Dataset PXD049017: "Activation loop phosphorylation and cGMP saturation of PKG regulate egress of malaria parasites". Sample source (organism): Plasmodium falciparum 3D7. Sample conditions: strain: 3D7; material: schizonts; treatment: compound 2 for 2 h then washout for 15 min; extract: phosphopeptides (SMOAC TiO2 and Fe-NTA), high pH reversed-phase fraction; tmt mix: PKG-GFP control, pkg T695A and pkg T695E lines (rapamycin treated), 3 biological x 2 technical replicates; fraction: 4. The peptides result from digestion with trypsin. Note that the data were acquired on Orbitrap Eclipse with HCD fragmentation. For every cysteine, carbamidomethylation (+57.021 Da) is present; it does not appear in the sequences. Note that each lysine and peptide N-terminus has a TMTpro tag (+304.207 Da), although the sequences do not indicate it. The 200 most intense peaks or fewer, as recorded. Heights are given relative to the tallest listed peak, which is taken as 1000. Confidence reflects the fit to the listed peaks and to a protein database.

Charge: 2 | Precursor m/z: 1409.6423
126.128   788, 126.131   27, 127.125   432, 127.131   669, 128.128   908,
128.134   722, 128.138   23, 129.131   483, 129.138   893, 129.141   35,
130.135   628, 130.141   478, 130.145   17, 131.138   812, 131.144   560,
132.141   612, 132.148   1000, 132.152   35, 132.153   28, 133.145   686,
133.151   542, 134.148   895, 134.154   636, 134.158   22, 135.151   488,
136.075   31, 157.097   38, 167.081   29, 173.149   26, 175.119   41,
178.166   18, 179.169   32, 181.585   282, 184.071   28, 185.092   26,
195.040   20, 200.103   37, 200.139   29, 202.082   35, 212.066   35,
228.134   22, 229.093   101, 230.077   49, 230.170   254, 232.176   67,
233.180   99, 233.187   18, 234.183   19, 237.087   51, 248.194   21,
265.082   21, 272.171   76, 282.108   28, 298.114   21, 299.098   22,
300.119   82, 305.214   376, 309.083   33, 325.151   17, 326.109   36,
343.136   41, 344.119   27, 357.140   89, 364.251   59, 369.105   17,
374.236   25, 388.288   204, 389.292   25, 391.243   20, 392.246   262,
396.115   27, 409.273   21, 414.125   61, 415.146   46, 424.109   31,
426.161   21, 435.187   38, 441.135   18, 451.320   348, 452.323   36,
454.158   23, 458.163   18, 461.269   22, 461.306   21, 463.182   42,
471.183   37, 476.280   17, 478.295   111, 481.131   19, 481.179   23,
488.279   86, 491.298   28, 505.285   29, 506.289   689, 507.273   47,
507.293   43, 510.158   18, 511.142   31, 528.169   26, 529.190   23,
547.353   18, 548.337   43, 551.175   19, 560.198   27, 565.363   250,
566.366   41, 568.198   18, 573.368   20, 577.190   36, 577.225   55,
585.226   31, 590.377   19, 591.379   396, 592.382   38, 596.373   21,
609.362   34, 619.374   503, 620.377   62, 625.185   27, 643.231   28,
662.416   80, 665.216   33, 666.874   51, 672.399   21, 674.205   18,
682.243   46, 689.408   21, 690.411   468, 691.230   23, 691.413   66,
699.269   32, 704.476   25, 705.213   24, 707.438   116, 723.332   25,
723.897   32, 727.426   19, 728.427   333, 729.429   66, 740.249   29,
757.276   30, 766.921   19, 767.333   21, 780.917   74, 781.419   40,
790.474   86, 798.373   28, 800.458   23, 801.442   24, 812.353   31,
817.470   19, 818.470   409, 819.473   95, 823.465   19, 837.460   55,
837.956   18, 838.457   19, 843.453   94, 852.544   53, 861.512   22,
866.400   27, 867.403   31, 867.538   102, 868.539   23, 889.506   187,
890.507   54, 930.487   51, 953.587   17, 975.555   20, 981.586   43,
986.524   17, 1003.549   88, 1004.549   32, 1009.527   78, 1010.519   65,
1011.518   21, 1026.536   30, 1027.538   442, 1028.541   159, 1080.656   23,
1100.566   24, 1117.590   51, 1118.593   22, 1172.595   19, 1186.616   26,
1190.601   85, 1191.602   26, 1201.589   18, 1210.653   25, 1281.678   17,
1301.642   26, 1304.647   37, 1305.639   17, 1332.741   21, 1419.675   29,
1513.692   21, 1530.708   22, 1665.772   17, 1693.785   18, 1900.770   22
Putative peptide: SNIAQANNS[Phospho]DDNYPSDYNK
Probability correct: 0.99
PTMs: phosphorylation on S9
Monoisotopic mass: 2817.2740 Da
Precursor mass error: -1.4 ppm
Bonds covered: 17 of 18
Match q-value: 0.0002
Source protein: Adenylyl cyclase beta (PF3D7_0802600, C0H4R1)
Protein positions: 276-294
Protein's organism: Plasmodium falciparum
Order not fixed by the main ion series: S9-D10
Ions assigned: y1 at 451.320 | y2 at 565.363 | y3 at 728.427 | y4 at 843.453 | y5 at 930.487 | y6 at 1027.538 | y7 at 1190.601 | y8 at 1304.647 | y9 at 1419.675 | b1 at 392.246 | b2 at 506.289 | b3 at 619.374 | b4 at 690.411 | b5 at 818.470 | b6 at 889.506 | b7 at 1003.549 | b8 at 1117.590 | y2-18 at 547.353 | y2-17 at 548.337 | y6-18 at 1009.527 | y7-18 at 1172.595 | b2-18 at 488.279 | b4-18 at 672.399 | b5-18 at 800.458 | b5-17 at 801.442 | b7-17 at 986.524 | b8-17 at 1100.566 | b9-98 at 1186.616 | b10-98 at 1301.642 | b12-98 at 1530.708 | b13-98 at 1693.785 | a1 at 364.251 | a2 at 478.295 | a3 at 591.379 | a4 at 662.416 | a5 at 790.474 | a6 at 861.512 | a7 at 975.555 | int(PS-28) at 157.097 | int(PS-18) at 167.081 | int(PS) at 185.092 | int(AQ) at 200.103 | int(NI-28) at 200.139 | int(DN-28) at 202.082 | int(NI) at 228.134 | int(NN) at 229.093 | int(DN) at 230.077 | int(PSD-18) at 282.108 | int(PSD) at 300.119 | int(YPSD) at 463.182 | int(PSDYN) at 577.225 | imm(Y) at 136.075 | whole tag at 305.214 | tag reporter at 126.128 | tag reporter at 126.131 | tag reporter at 127.125 | tag reporter at 127.131 | tag reporter at 128.128 | tag reporter at 128.134 | tag reporter at 128.138 | tag reporter at 129.131 | tag reporter at 129.138 | tag reporter at 129.141 | tag reporter at 130.135 | tag reporter at 130.141 | tag reporter at 130.145 | tag reporter at 131.138 | tag reporter at 131.144 | tag reporter at 132.141 | tag reporter at 132.148 | tag reporter at 132.152 | tag reporter at 132.153 | tag reporter at 133.145 | tag reporter at 133.151 | tag reporter at 134.148 | tag reporter at 134.154 | tag reporter at 134.158 | tag reporter at 135.151 | y1 13C at 452.323 | b2 13C at 507.293 | y2 13C at 566.366 | a3 13C at 592.382 | b3 13C at 620.377 | b4 13C at 691.413 | y3 13C at 729.429 | b5 13C at 819.473 | b6 13C at 890.507 | b7 13C at 1004.549 | y6 13C at 1028.541 | b8 13C at 1118.593 | y7 13C at 1191.602 | y8 13C at 1305.639